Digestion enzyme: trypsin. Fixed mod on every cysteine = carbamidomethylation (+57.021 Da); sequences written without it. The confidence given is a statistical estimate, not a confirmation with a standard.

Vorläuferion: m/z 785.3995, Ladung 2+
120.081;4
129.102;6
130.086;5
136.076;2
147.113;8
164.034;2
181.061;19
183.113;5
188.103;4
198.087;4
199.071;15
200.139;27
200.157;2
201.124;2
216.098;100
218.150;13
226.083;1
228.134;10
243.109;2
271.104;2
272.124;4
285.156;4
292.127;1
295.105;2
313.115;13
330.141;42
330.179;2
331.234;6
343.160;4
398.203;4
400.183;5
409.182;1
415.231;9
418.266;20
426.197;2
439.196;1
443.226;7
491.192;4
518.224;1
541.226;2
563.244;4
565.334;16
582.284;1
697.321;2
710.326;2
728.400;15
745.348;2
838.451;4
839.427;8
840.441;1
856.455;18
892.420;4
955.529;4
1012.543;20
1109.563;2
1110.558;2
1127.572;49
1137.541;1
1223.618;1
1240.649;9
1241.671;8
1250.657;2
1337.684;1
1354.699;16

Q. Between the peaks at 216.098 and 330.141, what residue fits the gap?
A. Taking the difference yields 114.043, in agreement with asparagine (N), residue mass 114.043.

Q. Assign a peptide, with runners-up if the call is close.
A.
1. SQNIDGVQYFSLAK: confident

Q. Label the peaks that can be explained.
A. 216.098 = b2; 1127.572 = y10; 330.141 = b3; 200.139 = y2-H2O; 418.266 = y4; 1012.543 = y9; 856.455 = y7; 565.334 = y5; 1354.699 = y12; 199.071 = b2-NH3; 728.400 = y6; 313.115 = b3-NH3; 218.150 = y2; 228.134 = internal-NI; 1240.649 = y11; 415.231 = a4; 147.113 = y1; 839.427 = y7-NH3; 443.226 = b4; 331.234 = y3; 129.102 = y1-H2O; 130.086 = y1-NH3; 400.183 = internal-NIDG; 198.087 = b2-H2O; 343.160 = internal-NID; 285.156 = internal-GVQ; 272.124 = internal-DGV; 188.103 = a2; 120.081 = F immonium; 838.451 = y7-H2O; 955.529 = y8; 1110.558 = y10-H2O isotope; 541.226 = b5-NH3; 201.124 = y2-NH3; 136.076 = Y immonium; 243.109 = internal-QN; 426.197 = b4-NH3; 1109.563 = y10-H2O; 697.321 = b7-NH3; 1337.684 = y12-NH3; 292.127 = internal-QY; 439.196 = internal-QYF

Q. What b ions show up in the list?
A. b2, b3 and b4.